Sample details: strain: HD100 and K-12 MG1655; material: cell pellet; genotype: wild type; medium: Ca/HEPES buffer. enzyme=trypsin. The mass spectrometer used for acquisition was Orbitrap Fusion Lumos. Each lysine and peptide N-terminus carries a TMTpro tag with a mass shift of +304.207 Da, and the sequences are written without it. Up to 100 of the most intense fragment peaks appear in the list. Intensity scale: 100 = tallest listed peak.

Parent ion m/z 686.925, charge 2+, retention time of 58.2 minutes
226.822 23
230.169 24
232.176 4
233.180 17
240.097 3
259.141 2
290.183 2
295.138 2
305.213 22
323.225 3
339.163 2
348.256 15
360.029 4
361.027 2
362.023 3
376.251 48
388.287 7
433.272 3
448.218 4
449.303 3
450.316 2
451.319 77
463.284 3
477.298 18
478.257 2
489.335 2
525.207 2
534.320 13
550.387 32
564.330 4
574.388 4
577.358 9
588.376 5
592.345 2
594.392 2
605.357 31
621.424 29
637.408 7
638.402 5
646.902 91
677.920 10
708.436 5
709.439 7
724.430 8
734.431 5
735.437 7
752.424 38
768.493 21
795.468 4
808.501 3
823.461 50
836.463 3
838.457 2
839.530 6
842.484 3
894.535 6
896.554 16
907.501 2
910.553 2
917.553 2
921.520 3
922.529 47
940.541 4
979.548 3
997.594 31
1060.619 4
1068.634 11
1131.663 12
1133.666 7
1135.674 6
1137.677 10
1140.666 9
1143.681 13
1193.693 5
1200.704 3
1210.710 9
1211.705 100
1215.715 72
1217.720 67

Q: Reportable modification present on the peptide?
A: No, none.

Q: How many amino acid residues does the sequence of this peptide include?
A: Peptide length = 8 residues.

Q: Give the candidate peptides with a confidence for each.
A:
  ATGAFAVK - 0.99

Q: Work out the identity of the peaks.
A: 451.319 [y1+] | 550.387 [y2+] | 621.424 [y3+] | 768.493 [y4+] | 839.530 [y5+] | 896.554 [y6+] | 997.594 [y7+] | 376.251 [b1+] | 477.298 [b2+] | 534.320 [b3+] | 605.357 [b4+] | 752.424 [b5+] | 823.461 [b6+] | 922.529 [b7+] | 348.256 [a1+] | 449.303 [a2+] | 577.358 [a4+] | 724.430 [a5+] | 795.468 [a6+] | 894.535 [a7+] | 677.920 [precursor-H2O++] | 305.213 [whole tag]

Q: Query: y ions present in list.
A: y1, y2, y3, y4, y5, y6 and y7.